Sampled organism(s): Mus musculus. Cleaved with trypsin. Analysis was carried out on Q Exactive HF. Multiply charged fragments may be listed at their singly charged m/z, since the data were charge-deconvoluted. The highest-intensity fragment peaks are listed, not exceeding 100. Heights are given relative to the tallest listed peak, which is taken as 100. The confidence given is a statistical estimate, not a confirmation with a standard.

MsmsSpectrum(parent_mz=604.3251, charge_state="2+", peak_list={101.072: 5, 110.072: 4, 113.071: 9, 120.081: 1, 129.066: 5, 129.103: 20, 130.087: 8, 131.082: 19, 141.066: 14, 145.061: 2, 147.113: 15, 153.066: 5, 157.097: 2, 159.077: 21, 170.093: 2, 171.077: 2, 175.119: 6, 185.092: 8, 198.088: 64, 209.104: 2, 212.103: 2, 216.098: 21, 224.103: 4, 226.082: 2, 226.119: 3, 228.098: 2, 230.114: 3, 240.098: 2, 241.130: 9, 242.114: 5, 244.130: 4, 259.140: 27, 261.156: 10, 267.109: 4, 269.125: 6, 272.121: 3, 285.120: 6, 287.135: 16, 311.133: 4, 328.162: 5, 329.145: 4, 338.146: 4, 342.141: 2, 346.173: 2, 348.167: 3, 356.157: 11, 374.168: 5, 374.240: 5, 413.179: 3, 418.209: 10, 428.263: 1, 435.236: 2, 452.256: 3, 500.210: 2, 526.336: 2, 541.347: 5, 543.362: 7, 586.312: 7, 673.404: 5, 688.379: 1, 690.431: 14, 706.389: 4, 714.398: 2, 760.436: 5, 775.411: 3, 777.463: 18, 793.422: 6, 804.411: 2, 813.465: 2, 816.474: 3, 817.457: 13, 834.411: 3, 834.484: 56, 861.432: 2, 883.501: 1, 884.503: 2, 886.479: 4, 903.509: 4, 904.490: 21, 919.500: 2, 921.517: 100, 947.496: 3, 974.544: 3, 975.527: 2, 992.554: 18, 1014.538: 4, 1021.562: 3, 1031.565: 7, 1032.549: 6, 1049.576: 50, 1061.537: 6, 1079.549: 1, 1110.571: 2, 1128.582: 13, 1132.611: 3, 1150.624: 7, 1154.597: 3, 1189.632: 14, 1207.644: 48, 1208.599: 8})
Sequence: GTGAAGSFK[Carbamidomethyl]LNK
Estimated confidence: likely
Measured neutral mass: 1206.636 Da
Annotation: y8 (921.517), b3-H2O (198.088), y10 (1049.576), precursor (1207.644), a4 (259.140), b2 (159.077), b3 (216.098), y8-NH3 (904.490), y1-H2O (129.103), a2 (131.082), y9 (992.554), b4 (287.135), y1 (147.113), b2-H2O (141.066), y2 (261.156), y1-NH3 (130.087), y11 (1150.624), y10-H2O (1031.565), y10-NH3 (1032.549), b4-H2O (269.125), b11 (1061.537), GA internal (129.066), GA-CO internal (101.072), y4-H2O (541.347), y3 (374.240), y2-NH3 (244.130), y8-H2O (903.509), y8-H2O 2+ (452.256), b9 (834.411), b10 (947.496), TGA internal (230.114), y9-H2O (974.544), y11-H2O (1132.611), a10 (919.500), TGA-H2O internal (212.103), GS internal (145.061), y9-NH3 (975.527), imm F (120.081)